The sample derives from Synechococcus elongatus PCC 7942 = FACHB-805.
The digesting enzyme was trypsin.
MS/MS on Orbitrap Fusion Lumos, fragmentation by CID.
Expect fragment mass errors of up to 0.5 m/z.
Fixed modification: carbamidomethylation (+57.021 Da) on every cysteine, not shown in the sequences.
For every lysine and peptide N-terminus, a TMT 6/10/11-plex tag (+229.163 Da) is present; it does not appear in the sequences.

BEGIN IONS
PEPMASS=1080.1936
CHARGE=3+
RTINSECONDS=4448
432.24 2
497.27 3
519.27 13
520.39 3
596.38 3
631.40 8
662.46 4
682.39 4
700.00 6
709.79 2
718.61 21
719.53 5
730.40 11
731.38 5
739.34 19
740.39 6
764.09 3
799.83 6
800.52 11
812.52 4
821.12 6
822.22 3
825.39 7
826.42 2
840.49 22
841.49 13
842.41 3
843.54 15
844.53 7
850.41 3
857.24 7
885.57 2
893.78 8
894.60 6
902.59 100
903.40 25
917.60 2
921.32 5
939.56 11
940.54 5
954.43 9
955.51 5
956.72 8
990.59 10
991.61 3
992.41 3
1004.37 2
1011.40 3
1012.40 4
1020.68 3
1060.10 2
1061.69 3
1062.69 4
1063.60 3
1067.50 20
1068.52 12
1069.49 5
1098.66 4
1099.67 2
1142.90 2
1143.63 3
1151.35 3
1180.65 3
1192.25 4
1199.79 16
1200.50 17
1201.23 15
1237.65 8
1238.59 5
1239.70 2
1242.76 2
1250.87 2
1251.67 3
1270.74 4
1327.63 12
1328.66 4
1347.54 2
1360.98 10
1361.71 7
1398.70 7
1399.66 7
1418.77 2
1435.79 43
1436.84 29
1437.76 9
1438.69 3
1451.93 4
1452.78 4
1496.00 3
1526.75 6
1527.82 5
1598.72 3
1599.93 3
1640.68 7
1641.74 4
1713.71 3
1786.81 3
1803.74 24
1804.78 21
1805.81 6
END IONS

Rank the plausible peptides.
{"GNFNYEGSTQAQNYPTGLQVTGYSISGR": "99%"}

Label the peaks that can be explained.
[(432.24, "y4+"), (519.27, "y5+"), (662.46, "b4+"), (682.39, "y6+"), (718.61, "y14++"), (739.34, "y7+"), (740.39, "y7+ iso1"), (825.39, "b5+"), (826.42, "b5+ iso1"), (840.49, "y8+"), (841.49, "y8+ iso1"), (902.59, "b14++"), (939.56, "y9+"), (940.54, "y9+ iso1"), (954.43, "b6+"), (955.51, "b6+ iso1"), (1011.40, "b7+"), (1020.68, "y19++"), (1067.50, "y10+"), (1068.52, "y10+ iso1"), (1180.65, "y11+"), (1200.50, "b20++"), (1237.65, "y12+"), (1238.59, "y12+ iso1"), (1327.63, "b10+"), (1328.66, "b10+ iso1"), (1360.98, "b23++"), (1398.70, "b11+"), (1399.66, "b11+ iso1"), (1418.77, "y14-NH3+"), (1435.79, "y14+"), (1436.84, "y14+ iso1"), (1526.75, "b12+"), (1527.82, "b12+ iso1"), (1598.72, "y15+"), (1640.68, "b13+"), (1641.74, "b13+ iso1"), (1786.81, "b14-NH3+"), (1803.74, "b14+"), (1804.78, "b14+ iso1")]

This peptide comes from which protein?
Uncharacterized protein (Synpcc7942_0575, Q31QR2), residues 69 to 96.

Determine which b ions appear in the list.
b4, b5, b6, b7, b10, b11, b12, b13, b14, b20 and b23.

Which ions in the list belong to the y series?
y4, y5, y6, y7, y8, y9, y10, y11, y12, y14, y15 and y19.